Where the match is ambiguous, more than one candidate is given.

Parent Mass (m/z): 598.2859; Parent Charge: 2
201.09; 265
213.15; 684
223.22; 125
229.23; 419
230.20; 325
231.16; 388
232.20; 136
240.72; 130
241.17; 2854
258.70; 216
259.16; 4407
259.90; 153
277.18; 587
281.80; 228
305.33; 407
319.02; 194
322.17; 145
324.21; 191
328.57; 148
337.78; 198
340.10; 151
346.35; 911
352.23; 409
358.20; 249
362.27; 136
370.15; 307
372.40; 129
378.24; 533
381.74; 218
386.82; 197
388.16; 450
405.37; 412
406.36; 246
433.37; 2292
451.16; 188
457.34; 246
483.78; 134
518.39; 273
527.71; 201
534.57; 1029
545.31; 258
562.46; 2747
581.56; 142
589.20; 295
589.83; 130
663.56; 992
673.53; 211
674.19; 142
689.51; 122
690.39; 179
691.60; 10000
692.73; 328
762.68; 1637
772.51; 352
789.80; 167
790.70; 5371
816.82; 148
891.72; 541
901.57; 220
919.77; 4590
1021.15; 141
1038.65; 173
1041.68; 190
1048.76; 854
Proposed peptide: (+304.21)-QEEVEEE
Confidence: 0.99
Alternative assignments: none
Modified residues: a TMTpro tag on the N-terminus; Molecular formula: C43[13C]7H79N9[15N]2O22; Precursor mass error: -0.4 ppm; Matched intensity: 64%; Cleavages seen: 6 of 6; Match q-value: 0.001; From protein: Choline transporter-like protein (Slc44a2, A0A1L1SU40); Residues: 164-170; Protein's organism: Mus musculus; Residues the ladder does not order: none
Peak labels:
277.18,y2
433.37,b1
562.46,b2
691.60,b3
790.70,b4
919.77,b5
1048.76,b6
545.31,b2-17
673.53,b3-18
772.51,b4-18
901.57,b5-18
405.37,a1
534.57,a2
663.56,a3
762.68,a4
891.72,a5
692.73,b3 M+1

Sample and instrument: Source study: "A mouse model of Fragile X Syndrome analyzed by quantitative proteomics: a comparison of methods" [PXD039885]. The sample derives from Mus musculus. Sample conditions: material: cerebellum; tmt mix: wild type and Fmr1 knockout. Digest: trypsin. For these measurements the instrument was Orbitrap Eclipse and fragmentation was done by HCD. Expect fragment mass errors of up to 0.5 m/z.